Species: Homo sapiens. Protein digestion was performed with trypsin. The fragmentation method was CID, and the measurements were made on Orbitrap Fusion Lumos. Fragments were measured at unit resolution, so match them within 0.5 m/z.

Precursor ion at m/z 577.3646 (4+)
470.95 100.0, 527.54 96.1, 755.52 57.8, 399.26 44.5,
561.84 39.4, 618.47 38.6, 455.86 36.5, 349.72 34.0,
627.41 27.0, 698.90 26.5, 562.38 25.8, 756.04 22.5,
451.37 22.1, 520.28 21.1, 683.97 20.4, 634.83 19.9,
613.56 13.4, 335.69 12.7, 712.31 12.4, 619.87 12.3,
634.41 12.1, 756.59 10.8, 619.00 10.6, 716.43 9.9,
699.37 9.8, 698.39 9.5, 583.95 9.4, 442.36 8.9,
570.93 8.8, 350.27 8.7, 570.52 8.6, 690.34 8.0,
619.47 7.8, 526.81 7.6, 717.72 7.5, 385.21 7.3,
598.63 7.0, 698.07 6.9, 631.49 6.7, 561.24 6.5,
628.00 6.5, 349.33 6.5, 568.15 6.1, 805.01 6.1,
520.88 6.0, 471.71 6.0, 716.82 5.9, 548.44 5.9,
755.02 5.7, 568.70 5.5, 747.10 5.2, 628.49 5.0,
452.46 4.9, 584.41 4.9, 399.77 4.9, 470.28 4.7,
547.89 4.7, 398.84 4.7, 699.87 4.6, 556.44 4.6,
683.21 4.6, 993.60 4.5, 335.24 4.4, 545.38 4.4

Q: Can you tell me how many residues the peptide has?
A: Number of residues: 12.

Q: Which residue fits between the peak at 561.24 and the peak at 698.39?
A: Spacing 137.15 -> histidine (H), residue mass 137.06.

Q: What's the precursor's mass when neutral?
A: 2305.429 Da, the result of (m/z minus 1.00728) times 4.

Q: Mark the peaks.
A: 451.37 -> y1, 442.36 -> y2++, 470.95 -> y3++, 527.54 -> y4++, 583.95 -> y5++, 634.83 -> y6++, 698.90 -> y7++, 755.52 -> y8++, 805.01 -> y9++, 561.24 -> b2, 698.39 -> b3, 349.72 -> b3++, 399.26 -> b4++, 455.86 -> b5++, 520.28 -> b6++, 570.93 -> b7++, 627.41 -> b8++, 683.97 -> b9++, 712.31 -> b10++, 561.84 -> b7-H2O++, 618.47 -> b8-H2O++, 452.46 -> y1 iso1

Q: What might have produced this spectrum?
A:
1. (tmtpro)-QQHVIETLIGK(tmtpro)K(tmtpro) (prob. 0.99)

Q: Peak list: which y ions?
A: y1, y2, y3, y4, y5, y6, y7, y8 and y9.